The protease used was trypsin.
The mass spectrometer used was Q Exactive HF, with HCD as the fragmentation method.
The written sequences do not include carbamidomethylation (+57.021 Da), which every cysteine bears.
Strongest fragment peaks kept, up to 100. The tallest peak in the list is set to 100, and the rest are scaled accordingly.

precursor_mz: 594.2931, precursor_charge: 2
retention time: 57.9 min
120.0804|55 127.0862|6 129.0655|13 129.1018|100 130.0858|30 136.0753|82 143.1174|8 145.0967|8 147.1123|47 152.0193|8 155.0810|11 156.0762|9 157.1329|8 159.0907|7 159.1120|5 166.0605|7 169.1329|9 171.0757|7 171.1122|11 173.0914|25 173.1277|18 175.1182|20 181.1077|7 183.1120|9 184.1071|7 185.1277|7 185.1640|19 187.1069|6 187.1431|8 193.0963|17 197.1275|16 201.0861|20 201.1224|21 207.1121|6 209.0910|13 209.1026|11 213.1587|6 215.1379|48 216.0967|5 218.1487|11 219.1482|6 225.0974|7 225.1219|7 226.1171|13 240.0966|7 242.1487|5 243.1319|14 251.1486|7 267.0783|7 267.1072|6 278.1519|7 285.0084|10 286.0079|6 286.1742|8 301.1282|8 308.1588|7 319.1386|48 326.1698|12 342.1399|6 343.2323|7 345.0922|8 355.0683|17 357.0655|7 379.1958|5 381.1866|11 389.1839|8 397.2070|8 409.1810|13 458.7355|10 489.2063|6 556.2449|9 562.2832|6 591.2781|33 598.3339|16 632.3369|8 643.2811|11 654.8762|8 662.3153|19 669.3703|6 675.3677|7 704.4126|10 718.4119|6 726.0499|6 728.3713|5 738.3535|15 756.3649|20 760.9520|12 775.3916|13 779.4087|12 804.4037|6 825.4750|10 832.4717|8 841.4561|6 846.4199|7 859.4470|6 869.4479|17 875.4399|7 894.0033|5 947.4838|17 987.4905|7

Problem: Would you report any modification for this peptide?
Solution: No, none to report.

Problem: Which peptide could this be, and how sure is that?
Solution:
1. AEAHFSLIHY (prob. 99%)

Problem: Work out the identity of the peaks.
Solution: {"136.0753": "imm(Y)", "120.0804": "imm(F)", "319.1386": "y2", "173.0914": "a2", "201.0861": "b2", "756.3649": "b7", "869.4479": "b8", "738.3535": "b7-H2O", "409.1810": "b4", "779.4087": "y6", "643.2811": "b6", "381.1866": "a4", "458.7355": "y7 2+", "556.2449": "b5", "301.1282": "y2-H2O", "632.3369": "y5", "841.4561": "a8", "728.3713": "a7"}

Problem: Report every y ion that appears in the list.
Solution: y2, y5, y6 and y7.

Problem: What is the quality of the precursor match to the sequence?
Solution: With a calculated m/z of 594.2958, the error comes to -4.6 ppm.